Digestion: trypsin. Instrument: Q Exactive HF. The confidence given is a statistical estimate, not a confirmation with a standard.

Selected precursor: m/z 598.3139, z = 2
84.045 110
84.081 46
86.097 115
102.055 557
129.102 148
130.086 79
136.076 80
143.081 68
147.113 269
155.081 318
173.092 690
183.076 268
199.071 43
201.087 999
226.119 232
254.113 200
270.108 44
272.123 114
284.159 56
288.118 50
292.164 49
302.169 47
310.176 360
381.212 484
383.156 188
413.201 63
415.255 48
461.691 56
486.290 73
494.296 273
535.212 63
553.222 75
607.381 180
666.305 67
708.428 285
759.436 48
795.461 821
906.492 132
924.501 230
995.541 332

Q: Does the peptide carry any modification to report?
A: Modifications to report: none.

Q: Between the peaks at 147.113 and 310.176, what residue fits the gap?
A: For a gap of 163.063, the match is tyrosine (Y), with residue mass 163.063.

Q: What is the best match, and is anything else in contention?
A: {"EAAESTLLAYK": 0.99}

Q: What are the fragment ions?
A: 84.05: imm(E-18); 84.08: imm(K-17); 86.10: imm(L/I); 102.06: a1; 129.10: y1-18; 130.09: y1-17; 136.08: imm(Y); 143.08: int(AA); 147.11: y1; 173.09: a2; 183.08: b2-18; 201.09: b2; 254.11: b3-18; 270.11: int(AES-18); 272.12: b3; 284.16: int(STL-18); 288.12: int(AES); 292.16: y2-18; 302.17: int(STL); 310.18: y2; 381.21: y3; 383.16: b4-18; 415.26: int(STLL); 494.30: y4; 607.38: y5; 708.43: y6; 795.46: y7; 906.49: y8-18; 924.50: y8; 995.54: y9

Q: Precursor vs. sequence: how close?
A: Taking 598.3139 as the calculated m/z, the error equals 0.0 ppm.

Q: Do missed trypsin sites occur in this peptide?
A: It has none.

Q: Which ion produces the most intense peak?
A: You are looking at b2 at m/z 201.087, which corresponds to the first 2 residues (EA), charge 1+.

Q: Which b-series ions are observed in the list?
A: b2 and b3.